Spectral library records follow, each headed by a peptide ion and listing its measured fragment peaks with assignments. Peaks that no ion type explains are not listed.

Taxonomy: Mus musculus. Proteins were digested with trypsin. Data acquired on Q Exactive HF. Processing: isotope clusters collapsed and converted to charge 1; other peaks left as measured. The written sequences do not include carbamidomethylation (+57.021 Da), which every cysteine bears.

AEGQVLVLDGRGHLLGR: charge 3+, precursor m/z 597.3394
(101.07,30) "immonium Q"
(102.06,77) "immonium E"
(158.09,20) "y1-NH3+"
(173.09,427) "a2+"
(175.12,75) "y1+"
(185.17,57) "int. VL-CO"
(186.09,160) "int. GQ"
(201.09,386) "b2+"
(213.16,69) "int. VL"
(258.11,56) "b3+"
(285.16,70) "int. GQV"
(297.12,70) "int. EGQ-H2O"
(312.23,19) "int. VLV"
(315.13,40) "int. EGQ"
(345.23,18) "y3+"
(368.16,20) "b4-H2O+"
(386.17,98) "b4+"
(398.24,19) "int. GQVL"
(424.75,30) "y8-NH3++"
(457.24,23) "a5+"
(481.77,31) "y9-H2O++"
(485.24,39) "b5+"
(652.39,27) "y6+"
(693.92,31) "y13-H2O++"
(786.46,31) "y15-H2O++"
(859.99,18) "y16++"
(865.51,999) "y8+"
(963.52,67) "y9-NH3+"
(980.54,478) "y9+"
(1093.63,394) "y10+"
(1192.69,455) "y11+"
(1287.76,61) "y12-H2O+"
(1305.78,965) "y12+"
(1404.85,755) "y13+"
(1514.89,35) "y14-H2O+"
(1532.90,65) "y14+"
(1572.90,89) "y15-NH3+"
(1589.93,738) "y15+"
(1700.95,40) "y16-H2O+"
ID confidence: 99%

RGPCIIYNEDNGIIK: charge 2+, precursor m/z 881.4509
(129.10,98) "y1-H2O+"
(130.09,70) "y1-NH3+"
(147.11,162) "y1+"
(242.19,10) "y2-H2O+"
(260.20,233) "y2+"
(285.16,20) "int. NGI"
(430.30,23) "y4+"
(544.35,90) "y5+"
(556.30,16) "a5+"
(584.30,59) "b5+"
(686.80,11) "b12-NH3++"
(697.38,78) "b6+"
(860.45,42) "b7+"
(974.49,12) "b8+"
(1103.54,21) "b9+"
(1218.56,113) "b10+"
(1389.63,354) "b12+"
(1474.72,58) "a13+"
(1502.71,91) "b13+"
(1615.79,24) "b14+"
(1761.90,999) "p+"
ID confidence: 99%